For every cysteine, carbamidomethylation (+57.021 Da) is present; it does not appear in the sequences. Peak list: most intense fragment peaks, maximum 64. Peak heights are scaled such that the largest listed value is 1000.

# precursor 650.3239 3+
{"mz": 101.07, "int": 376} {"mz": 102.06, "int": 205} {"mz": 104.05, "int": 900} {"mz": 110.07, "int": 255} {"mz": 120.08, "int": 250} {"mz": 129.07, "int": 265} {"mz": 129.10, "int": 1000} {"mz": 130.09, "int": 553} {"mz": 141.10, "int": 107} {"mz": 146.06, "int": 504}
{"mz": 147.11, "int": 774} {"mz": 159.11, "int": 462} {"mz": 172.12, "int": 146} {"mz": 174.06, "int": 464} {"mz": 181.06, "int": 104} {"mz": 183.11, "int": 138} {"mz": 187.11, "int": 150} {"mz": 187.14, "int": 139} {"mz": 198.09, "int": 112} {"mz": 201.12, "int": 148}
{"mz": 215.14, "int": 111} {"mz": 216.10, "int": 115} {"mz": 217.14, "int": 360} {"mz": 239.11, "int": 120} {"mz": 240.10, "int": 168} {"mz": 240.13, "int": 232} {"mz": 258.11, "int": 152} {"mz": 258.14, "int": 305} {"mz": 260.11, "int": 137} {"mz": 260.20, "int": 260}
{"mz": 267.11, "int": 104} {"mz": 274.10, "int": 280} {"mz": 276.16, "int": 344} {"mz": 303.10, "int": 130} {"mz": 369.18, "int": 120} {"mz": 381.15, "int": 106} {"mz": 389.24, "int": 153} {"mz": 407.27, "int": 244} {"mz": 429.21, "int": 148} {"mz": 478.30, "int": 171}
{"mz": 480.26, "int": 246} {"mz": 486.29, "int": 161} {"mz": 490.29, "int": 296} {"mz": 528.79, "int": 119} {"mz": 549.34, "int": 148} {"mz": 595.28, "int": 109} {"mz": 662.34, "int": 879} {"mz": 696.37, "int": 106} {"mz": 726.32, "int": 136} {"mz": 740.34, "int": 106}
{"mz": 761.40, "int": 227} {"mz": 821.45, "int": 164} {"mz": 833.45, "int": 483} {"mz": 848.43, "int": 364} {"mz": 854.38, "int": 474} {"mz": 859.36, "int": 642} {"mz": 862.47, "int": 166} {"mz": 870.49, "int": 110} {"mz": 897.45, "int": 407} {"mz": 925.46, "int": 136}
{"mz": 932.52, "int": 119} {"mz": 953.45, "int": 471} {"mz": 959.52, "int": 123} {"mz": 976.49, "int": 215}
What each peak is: 129.10 [y1-H2O] | 104.05 [imm M] | 147.11 [y1] | 130.09 [y1-NH3] | 833.45 [y8-CH4SO] | 854.38 [b8] | 953.45 [b9] | 897.45 [y8] | 101.07 [a2] | 129.07 [b2] | 260.20 [y2] | 110.07 [imm H] | 120.08 [imm F] | 407.27 [y3] | 102.06 [imm E] | 478.30 [y4] | 549.34 [y5] | 260.11 [b3] | 925.46 [a9] | 932.52 [y9-CH4SO] | 740.34 [b7] | 696.37 [y6] | 381.15 [int(HEN)]
What it could be:
1. GAMLTHENVVSNM[+15.9949]AAFLK (0.99)
Monoisotopic mass: 1947.9547 Da
Explained intensity: 46%
Cleavages seen: 12 of 17
Observed mass: 1947.950 Da
Residues the ladder does not order: G1-A2, L4-E7, S11-N12

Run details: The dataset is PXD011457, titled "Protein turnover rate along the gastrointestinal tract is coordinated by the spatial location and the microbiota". The sample was taken from Mus musculus. Recorded for this sample: fraction: SAX fraction pH 11. Digestion of the proteins employed trypsin. Dissociation method: HCD.